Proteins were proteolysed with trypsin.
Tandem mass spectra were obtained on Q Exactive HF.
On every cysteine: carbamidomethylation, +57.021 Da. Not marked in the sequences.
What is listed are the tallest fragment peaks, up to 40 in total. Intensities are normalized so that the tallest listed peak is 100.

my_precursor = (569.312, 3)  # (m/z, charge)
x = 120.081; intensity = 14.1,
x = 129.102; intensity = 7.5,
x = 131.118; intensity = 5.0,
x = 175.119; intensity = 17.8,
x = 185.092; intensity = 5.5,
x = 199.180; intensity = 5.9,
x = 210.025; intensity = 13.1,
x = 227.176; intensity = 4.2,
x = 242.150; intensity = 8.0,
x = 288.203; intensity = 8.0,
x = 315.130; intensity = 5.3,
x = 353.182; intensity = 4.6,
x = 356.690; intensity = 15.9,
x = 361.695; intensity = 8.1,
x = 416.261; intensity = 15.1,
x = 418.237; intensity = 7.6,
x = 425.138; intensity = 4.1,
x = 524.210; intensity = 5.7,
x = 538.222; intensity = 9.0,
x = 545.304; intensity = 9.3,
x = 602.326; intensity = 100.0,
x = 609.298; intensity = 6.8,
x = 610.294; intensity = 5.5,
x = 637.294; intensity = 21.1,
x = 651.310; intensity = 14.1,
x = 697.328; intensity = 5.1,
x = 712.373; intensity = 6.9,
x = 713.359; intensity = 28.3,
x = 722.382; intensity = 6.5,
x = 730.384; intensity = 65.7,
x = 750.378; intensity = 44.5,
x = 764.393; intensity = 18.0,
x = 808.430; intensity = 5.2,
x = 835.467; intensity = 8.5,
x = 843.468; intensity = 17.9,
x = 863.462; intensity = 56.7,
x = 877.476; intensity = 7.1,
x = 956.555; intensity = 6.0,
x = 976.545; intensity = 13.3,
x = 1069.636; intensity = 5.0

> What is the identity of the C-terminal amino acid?
Arginine (R).

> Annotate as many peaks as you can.
y(1) +R = 175.12; y(2) +L = 288.20; y(3) +Q = 416.26; y(4) +E = 545.30; y(5) +G = 602.33; y(6) +Q = 730.38; y(7) +L = 843.47; y(8) +L = 956.56; y(9) +L = 1069.64; b(5) = 524.21; b(6) +L = 637.29; b(7) +L = 750.38; b(8) +L = 863.46; b(9) +L = 976.55; y(6)-18 = 712.37; y(6)-17 = 713.36; y(6)-18(2+) = 356.69; a(2) = 129.10; a(6) = 609.30; a(7) = 722.38; a(8) = 835.47; LL-28 internal = 199.18; LL internal = 227.18; LQ internal = 242.15; QGE internal = 315.13; GDDH internal = 425.14

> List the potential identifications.
VGDDHLLLLQGEQLR (99%)

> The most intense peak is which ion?
Ion y(5) is the peak at m/z 602.326: the last 5 residues (GEQLR), charge 1+.